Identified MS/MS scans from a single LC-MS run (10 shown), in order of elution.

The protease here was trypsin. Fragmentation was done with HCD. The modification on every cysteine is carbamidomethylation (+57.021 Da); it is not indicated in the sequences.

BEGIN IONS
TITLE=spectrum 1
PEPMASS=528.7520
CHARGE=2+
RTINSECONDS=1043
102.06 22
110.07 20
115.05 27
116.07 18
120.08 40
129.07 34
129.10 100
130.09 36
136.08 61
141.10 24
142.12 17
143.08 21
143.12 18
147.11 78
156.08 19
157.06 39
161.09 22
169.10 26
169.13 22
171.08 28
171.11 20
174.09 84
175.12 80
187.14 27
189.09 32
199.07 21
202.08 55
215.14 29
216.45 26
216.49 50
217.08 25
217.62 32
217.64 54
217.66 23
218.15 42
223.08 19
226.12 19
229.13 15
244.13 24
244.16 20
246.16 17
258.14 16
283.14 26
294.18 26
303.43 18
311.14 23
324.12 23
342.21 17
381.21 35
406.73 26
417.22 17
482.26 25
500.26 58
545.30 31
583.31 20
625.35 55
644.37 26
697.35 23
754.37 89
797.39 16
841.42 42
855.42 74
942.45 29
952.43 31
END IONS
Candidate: NSTGNTTSFK (near certain, 99%)
PTMs: none | Explained intensity: 34% | Precursor neutral mass: 1055.489 Da | Residues the ladder does not order: none
Annotated peaks: y1-H2O (129.10) | y7 (754.37) | a2 (174.09) | y1 (147.11) | y8 (855.42) | b2 (202.08) | F immonium (120.08) | y1-NH3 (130.09) | y3 (381.21) | y9 (942.45) | y2 (294.18) | y4 (482.26) | y6 (697.35) | y5 (583.31)

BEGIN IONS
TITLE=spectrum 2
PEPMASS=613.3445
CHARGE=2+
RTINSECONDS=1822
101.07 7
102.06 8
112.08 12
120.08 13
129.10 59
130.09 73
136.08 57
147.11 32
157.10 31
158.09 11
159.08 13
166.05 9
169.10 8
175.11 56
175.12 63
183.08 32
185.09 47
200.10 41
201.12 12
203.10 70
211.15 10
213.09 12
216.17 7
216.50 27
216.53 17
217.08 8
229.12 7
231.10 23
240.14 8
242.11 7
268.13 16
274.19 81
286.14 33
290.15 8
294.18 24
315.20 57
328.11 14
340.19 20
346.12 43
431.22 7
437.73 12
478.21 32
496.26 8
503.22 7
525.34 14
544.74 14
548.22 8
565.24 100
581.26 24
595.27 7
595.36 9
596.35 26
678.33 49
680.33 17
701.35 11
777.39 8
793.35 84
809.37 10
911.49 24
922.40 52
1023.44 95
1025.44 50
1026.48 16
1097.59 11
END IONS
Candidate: KADGSLEPLPAK (very likely, 90%)
PTMs: none | Explained intensity: 17% | Precursor neutral mass: 1224.674 Da | Residues the ladder does not order: A2-E7, P8-L9, P10-A11
Annotated peaks: y1-NH3 (130.09) | y1-H2O (129.10) | y3 (315.20) | y1 (147.11) | b9 (911.49) | y5 (525.34) | y2-NH3 (201.12) | b7 (701.35) | y11 (1097.59) | b10-NH3++ (496.26) | E immonium (102.06)

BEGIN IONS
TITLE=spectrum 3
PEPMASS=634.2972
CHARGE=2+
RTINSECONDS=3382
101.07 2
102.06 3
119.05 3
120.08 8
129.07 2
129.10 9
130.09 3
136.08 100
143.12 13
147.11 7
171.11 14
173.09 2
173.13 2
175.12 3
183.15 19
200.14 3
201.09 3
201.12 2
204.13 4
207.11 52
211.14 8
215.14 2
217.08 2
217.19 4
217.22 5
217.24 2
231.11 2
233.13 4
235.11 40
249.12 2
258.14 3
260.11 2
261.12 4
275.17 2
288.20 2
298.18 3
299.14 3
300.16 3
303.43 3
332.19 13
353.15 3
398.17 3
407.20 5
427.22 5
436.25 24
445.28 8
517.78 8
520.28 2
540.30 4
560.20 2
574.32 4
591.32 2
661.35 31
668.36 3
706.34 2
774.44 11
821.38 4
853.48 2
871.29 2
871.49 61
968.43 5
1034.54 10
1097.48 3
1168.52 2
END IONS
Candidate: VAEFDDALMEK (very likely, 90%)
PTMs: none | Explained intensity: 16% | Precursor neutral mass: 1266.580 Da | Residues the ladder does not order: M9-E10
Annotated peaks: b2 (171.11) | a2 (143.12) | y1-H2O (129.10) | F immonium (120.08) | y1 (147.11) | y3 (407.20) | y8 (968.43) | y7 (821.38) | y1-NH3 (130.09) | b3 (300.16) | y9 (1097.48) | E immonium (102.06) | y2-H2O (258.14) | y6 (706.34) | y5 (591.32) | y4 (520.28) | y10 (1168.52)

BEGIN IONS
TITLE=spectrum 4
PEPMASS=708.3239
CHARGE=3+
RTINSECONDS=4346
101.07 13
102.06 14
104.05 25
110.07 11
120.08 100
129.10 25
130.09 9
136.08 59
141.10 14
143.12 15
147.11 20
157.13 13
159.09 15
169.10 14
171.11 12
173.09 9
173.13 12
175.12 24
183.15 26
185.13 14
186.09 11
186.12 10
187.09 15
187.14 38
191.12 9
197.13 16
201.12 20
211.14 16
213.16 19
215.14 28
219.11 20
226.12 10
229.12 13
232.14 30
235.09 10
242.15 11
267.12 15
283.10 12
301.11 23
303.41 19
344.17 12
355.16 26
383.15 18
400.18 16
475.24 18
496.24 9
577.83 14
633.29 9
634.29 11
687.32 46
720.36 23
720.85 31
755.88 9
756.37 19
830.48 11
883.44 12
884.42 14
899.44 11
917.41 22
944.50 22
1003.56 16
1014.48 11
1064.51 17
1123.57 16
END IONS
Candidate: ITAEGQGVGDMFTEPDWNR (very likely, 90%)
PTMs: none | Explained intensity: 31% | Precursor neutral mass: 2121.950 Da | Residues the ladder does not order: I1-T2, A3-F12, T13-E14, P15-D16, W17-N18
Annotated peaks: F immonium (120.08) | y5 (687.32) | a2 (187.14) | b2 (215.14) | M immonium (104.05) | y1 (175.12) | y7 (917.41) | y3 (475.24) | b2-H2O (197.13) | W immonium (159.09) | E immonium (102.06) | Q immonium (101.07) | y5++ (344.17)

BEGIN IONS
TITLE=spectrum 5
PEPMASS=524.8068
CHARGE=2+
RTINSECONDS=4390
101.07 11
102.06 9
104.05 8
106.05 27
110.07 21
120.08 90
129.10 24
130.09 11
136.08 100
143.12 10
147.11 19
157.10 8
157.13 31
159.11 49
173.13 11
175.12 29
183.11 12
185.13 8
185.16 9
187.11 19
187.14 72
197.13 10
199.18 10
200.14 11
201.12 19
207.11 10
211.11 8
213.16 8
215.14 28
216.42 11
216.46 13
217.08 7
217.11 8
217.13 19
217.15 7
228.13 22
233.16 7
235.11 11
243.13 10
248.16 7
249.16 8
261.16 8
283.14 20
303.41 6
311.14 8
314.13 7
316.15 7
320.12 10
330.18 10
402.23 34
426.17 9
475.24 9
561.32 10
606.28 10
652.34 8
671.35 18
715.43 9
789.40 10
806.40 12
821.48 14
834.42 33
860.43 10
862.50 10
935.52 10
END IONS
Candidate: INFIELATK (near certain, 99%)
PTMs: none | Explained intensity: 25% | Precursor neutral mass: 1047.599 Da | Residues the ladder does not order: F3-I4, E5-A7
Annotated peaks: F immonium (120.08) | y7-H2O++ (402.23) | y1-H2O (129.10) | b2 (228.13) | y1 (147.11) | y7 (821.48) | y1-NH3 (130.09) | a2 (200.14) | y5 (561.32) | y8 (935.52) | E immonium (102.06) | b2-NH3 (211.11) | y2 (248.16)

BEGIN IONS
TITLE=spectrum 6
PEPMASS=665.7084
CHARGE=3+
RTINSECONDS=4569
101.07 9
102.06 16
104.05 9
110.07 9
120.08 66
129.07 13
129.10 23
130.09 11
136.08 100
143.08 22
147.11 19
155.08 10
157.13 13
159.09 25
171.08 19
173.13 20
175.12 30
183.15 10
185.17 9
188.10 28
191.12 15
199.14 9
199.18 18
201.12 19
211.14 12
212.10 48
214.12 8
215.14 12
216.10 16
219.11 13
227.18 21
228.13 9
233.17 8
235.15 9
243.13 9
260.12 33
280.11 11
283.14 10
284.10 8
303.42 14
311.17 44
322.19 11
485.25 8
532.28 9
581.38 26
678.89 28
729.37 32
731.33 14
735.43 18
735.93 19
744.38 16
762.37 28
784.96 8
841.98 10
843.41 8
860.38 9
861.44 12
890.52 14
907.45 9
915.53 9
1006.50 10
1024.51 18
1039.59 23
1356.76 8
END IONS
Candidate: NTPNVIGFLGGSEKPVPLR (very likely, 90%)
PTMs: none | Explained intensity: 32% | Precursor neutral mass: 1994.103 Da | Residues the ladder does not order: N1-T2, G7-L9, G10-K14, P15-L18
Annotated peaks: F immonium (120.08) | internal-PNV (311.17) | y1 (175.12) | a2 (188.10) | y13++ (678.89) | y5 (581.38) | y10 (1039.59) | y14++ M+1 (735.93) | y14++ (735.43) | E immonium (102.06) | b2 (216.10) | y17++ (890.52) | y16++ (841.98) | internal-LGG (228.13) | y13 (1356.76) | y15++ (784.96)
Likely co-fragmented peptide: EEYNNPLIYVTENGVSR/3 at m/z 666.33, with y5 (532.28) | y7 (762.37) | b7 (860.38) | y9 (1024.51)

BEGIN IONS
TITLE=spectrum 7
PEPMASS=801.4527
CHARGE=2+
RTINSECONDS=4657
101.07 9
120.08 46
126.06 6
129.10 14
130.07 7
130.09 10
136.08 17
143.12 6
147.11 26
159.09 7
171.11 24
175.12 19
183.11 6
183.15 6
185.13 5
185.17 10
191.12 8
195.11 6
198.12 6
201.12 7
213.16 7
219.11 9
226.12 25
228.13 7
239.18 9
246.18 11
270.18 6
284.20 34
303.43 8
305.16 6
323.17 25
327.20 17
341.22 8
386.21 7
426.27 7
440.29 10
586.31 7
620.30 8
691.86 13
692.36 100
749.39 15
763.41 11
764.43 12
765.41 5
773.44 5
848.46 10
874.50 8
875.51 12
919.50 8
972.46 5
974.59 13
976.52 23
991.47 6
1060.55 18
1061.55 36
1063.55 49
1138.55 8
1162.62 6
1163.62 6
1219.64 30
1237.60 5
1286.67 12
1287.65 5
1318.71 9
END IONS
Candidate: VAIVGVSGAVGQEFLR (near certain, 99%)
PTMs: none | Explained intensity: 39% | Precursor neutral mass: 1600.891 Da | Residues the ladder does not order: V1-A2, G11-L15
Annotated peaks: y10 (1063.55) | F immonium (120.08) | b3 (284.20) | y12 (1219.64) | b2 (171.11) | y9 (976.52) | y1 (175.12) | y6 (749.39) | internal-IV-CO (185.17) | b5 (440.29) | y7 (848.46) | Q immonium (101.07) | y13 (1318.71) | internal-AIVG (341.22) | y8 (919.50) | internal-GAV (228.13) | internal-IV (213.16) | a2 (143.12) | y11 M+1 (1163.62) | y11 (1162.62) | internal-IVG (270.18) | internal-AI (185.13)

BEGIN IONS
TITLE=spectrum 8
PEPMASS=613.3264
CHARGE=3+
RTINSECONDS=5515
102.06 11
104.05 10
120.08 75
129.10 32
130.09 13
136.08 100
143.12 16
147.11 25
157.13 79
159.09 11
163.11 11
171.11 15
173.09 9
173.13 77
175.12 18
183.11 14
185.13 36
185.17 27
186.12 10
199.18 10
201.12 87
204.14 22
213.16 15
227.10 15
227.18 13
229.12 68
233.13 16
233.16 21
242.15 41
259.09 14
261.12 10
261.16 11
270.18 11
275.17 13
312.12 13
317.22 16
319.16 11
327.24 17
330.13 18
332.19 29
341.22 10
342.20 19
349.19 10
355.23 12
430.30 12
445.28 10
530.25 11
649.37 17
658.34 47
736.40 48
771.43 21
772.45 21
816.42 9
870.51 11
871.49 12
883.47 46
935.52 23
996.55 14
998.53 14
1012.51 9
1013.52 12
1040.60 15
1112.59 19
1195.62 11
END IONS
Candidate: SIEEALPYYENVLGLK (near certain, 98%)
PTMs: none | Explained intensity: 33% | Precursor neutral mass: 1836.957 Da | Residues the ladder does not order: S1-I2, E3-A5, P7-Y8, E10-V12, G14-L15
Annotated peaks: Y immonium (136.08) | b2 (201.12) | a2 (173.13) | y1-H2O (129.10) | y1 (147.11) | y8 (935.52) | y7 (772.45) | internal-EEA (330.13) | y3 (317.22) | b2-H2O (183.11) | y1-NH3 (130.09) | internal-EEA-H2O (312.12) | y4 (430.30) | b5 (530.25) | internal-VLG (270.18) | E immonium (102.06) | y10 (1195.62)

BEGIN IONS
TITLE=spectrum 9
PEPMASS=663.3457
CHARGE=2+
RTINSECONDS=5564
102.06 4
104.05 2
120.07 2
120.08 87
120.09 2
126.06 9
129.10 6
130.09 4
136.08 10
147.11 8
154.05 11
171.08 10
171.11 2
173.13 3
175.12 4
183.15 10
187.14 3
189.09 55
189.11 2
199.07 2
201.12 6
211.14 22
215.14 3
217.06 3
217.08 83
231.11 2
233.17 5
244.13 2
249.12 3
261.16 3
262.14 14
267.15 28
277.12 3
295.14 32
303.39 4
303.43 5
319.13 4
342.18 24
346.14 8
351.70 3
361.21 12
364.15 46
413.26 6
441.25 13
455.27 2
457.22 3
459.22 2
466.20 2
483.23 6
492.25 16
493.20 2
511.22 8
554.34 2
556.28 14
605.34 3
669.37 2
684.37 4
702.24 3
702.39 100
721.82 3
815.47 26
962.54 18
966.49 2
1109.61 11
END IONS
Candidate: SEFFIPLMVDK (near certain, 99%)
PTMs: none | Explained intensity: 86% | Precursor neutral mass: 1324.677 Da | Residues the ladder does not order: S1-E2
Annotated peaks: y6 (702.39) | F immonium (120.08) | b2 (217.08) | a2 (189.09) | b3 (364.15) | internal-FF (295.14) | internal-FF-CO (267.15) | y7 (815.47) | internal-PLM (342.18) | internal-IP (211.14) | y8 (962.54) | y4 (492.25) | y2 (262.14) | internal-PLMVD (556.28) | internal-PLMV (441.25) | y3 (361.21) | y9 (1109.61) | internal-IP-CO (183.15) | y1 (147.11) | b4 (511.22) | b3-H2O (346.14) | a4 (483.23) | y1-H2O (129.10) | internal-FI-CO (233.17) | E immonium (102.06) | y6-H2O (684.37) | y1-NH3 (130.09) | y6++ (351.70) | y5 (605.34) | internal-FI (261.16) | internal-EF-CO (249.12) | internal-EF (277.12) | b2-H2O (199.07) | M immonium (104.05) | internal-IPLM (455.27) | y2-H2O (244.13) | internal-MV (231.11)

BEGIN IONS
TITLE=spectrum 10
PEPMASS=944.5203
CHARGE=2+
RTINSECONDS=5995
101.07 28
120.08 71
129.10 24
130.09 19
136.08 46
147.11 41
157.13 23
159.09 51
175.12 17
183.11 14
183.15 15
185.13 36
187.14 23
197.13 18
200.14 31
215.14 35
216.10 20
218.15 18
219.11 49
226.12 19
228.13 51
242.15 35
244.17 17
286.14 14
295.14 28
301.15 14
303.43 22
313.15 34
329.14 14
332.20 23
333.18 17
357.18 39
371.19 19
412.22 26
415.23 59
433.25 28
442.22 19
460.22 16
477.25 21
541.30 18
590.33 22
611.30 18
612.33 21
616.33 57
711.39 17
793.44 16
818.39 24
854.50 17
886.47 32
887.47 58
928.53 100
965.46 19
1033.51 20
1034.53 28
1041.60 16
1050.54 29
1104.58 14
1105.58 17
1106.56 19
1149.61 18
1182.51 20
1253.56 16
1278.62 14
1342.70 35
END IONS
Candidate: FAITIGDELPAGIIQMAK (near certain, 99%)
PTMs: none | Explained intensity: 38% | Precursor neutral mass: 1887.026 Da | Residues the ladder does not order: F1-A2, G6-E8, P10-I13, Q15-M16
Annotated peaks: y9 (928.53) | F immonium (120.08) | b4-H2O (415.23) | b2 (219.11) | y1 (147.11) | internal-AGI (242.15) | y13 (1342.70) | y2-H2O (200.14) | Q immonium (101.07) | b4 (433.25) | y1-H2O (129.10) | b3 (332.20) | y5 (590.33) | y4 (477.25) | internal-PAG (226.12) | y1-NH3 (130.09) | y2 (218.15) | y4-NH3 (460.22) | y10 (1041.60) | internal-IGD (286.14)